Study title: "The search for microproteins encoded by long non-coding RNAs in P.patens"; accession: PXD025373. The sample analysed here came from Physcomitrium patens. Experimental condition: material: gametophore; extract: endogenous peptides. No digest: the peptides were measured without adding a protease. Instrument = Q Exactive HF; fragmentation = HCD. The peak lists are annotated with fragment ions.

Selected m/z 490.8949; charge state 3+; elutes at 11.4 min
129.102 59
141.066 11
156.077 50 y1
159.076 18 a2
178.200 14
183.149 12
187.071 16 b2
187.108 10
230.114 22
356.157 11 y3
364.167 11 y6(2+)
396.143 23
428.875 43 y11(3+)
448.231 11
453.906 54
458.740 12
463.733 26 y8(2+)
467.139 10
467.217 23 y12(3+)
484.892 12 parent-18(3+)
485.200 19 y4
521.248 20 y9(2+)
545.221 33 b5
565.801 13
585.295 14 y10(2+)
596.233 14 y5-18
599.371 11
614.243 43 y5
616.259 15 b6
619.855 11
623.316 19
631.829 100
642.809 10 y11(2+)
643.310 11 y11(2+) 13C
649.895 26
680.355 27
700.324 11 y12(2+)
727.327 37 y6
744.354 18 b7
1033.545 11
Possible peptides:
  ADDKDAKIEEAEH	secure, 99%
Precursor error: -0.4 ppm; Matched intensity: 50%; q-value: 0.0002; Protein: 14-3-3 domain-containing protein (LOC112276004, A9SYH4); Position in protein: 245-257; Species: Physcomitrium patens; Residues whose order the peaks leave open: A11-E12